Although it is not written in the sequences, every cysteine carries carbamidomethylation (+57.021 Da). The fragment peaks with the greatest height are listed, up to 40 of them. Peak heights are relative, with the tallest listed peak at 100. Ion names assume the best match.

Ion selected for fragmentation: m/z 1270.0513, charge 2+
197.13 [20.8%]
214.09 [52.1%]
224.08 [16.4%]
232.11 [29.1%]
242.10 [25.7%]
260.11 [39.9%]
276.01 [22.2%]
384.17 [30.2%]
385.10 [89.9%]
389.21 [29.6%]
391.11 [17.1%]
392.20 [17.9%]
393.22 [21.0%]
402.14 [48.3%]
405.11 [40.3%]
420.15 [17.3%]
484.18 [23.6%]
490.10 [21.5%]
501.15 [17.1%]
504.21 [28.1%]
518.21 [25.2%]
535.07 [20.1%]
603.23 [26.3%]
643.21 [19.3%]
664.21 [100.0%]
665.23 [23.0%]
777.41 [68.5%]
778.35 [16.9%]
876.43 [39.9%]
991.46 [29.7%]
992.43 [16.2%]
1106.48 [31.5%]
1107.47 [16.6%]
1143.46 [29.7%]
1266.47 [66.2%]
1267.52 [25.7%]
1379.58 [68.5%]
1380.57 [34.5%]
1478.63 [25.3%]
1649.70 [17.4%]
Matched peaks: 260.11 = y2 | 389.21 = y3 | 504.21 = y4 | 664.21 = y5 | 777.41 = y6 | 876.43 = y7 | 991.46 = y8 | 1106.48 = y9 | 1266.47 = y10 | 1379.58 = y11 | 1478.63 = y12 | 1649.70 = y14 | 242.10 = b2 | 402.14 = b3 | 501.15 = b4 | 224.08 = b2-18 | 384.17 = b3-18 | 385.10 = b3-17 | 484.18 = b4-17 | 643.21 = b5-18 | 1143.46 = b10-17 | 214.09 = a2 | 665.23 = y5 13C | 778.35 = y6 13C | 992.43 = y8 13C | 1107.47 = y9 13C | 1267.52 = y10 13C | 1380.57 = y11 13C
Best match: QICVCDNGNVLCDDVICDELK (very strong)
Mods: only the fixed ones
Elemental formula: C101H167N29O39S4
Error: +0.9 ppm
Bond coverage: 15 of 20
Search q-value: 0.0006

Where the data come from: Peptides were generated by digestion with trypsin. The experiment used HCD for fragmentation. Low-resolution MS/MS; allow 0.5 m/z on fragment masses.